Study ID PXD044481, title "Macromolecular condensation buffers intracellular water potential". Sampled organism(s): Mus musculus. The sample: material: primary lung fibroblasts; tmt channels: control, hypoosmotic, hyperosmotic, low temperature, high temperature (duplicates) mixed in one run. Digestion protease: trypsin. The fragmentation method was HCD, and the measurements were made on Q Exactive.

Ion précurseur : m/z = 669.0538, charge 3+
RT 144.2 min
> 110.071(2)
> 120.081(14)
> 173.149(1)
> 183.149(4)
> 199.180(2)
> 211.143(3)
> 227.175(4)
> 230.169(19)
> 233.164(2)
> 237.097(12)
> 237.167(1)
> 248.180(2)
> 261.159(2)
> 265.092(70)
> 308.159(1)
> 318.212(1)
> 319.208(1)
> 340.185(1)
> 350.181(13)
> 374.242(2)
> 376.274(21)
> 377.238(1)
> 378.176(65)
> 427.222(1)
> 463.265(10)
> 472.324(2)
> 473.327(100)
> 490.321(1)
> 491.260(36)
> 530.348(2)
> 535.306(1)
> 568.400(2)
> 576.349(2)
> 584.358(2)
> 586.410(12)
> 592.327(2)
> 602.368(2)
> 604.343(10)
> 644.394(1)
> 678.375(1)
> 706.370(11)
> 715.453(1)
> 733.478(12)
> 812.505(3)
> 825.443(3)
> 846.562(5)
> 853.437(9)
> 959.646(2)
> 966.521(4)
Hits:
- (+229.16)-FSAGNFLINPLEPK(+229.16) [0.99]
Modifications: a TMT 6/10/11-plex tag on the N-terminus and a TMT 6/10/11-plex tag on K14
Elemental formula: C89[13C]8H151N19[15N]2O24
Calculated monoisotopic mass: 2004.1450 Da
Precursor error: -2.7 ppm
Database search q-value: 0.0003
Organism: Mus musculus
Precursor neutral mass: 2004.140 Da
Order not shown by the fragments: S2-A3, I8-N9
Peak assignments: {"473.327": "y2", "376.274": "y1", "230.169": "whole tag", "120.081": "imm(F)", "706.370": "b5", "853.437": "b6", "966.521": "b7", "825.443": "a6", "812.505": "y5", "584.358": "y3-H2O", "602.368": "y3", "592.327": "b4", "374.242": "FLI internal", "377.238": "b1", "340.185": "PLE internal", "535.306": "b3", "678.375": "a5", "237.167": "y2 2+", "715.453": "y4"}